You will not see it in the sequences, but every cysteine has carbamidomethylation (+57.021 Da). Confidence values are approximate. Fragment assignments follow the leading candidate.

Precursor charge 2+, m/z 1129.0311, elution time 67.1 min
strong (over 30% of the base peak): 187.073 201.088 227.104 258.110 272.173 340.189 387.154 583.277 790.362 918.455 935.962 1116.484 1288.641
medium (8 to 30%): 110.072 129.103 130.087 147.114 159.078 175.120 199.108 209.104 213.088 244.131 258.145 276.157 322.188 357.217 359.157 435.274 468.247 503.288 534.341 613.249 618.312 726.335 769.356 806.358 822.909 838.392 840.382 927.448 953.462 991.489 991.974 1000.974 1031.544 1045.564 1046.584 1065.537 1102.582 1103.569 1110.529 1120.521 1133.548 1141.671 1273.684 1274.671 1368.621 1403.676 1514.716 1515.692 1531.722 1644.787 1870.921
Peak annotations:
mz,ion
129.10,y1-H2O
130.09,y1-NH3
147.11,y1
159.08,a2
187.07,b2
199.11,internal EP-CO
201.09,internal AE
227.10,internal EP
258.11,b3
258.15,y2-H2O
276.16,y2
340.19,internal PEI
359.16,a4
387.15,b4
468.25,internal PEIQ
503.29,y4
583.28,internal PEIQD
613.25,b6
618.31,y5
726.34,b7
790.36,y7
822.91,y15++
918.46,y8
927.45,y17-NH3++
935.96,y17++
991.97,y18-NH3++
1031.54,y9
1102.58,y10
1120.52,precursor-NH3++
1288.64,y12
1403.68,y13
1514.72,y14-NH3
1531.72,y14
1870.92,y17
What it could be:
1. DAAEPEIQDGEALKGDDNIEK, probability 99%
PTMs: none; Elemental formula: C93H149N25O40; Calculated mass: 2256.0394 Da; Mass error: +3.7 ppm; Explained intensity: 69%; Bond coverage: 15 of 20; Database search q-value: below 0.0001; Taxon: Candida albicans; Order not fixed by the main ion series: D1-A2, P5-E6, G10-E11, G15-D16, N18-I19

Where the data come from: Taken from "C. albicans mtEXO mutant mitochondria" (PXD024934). The sample originates from Candida albicans. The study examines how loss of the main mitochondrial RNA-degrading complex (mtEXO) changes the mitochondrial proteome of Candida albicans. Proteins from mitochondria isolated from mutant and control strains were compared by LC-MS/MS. Recorded for this sample: material: isolated mitochondria; extract: FASP trypsin digest. Peptides were generated by digestion with trypsin. These are HCD spectra acquired on LTQ Orbitrap Elite.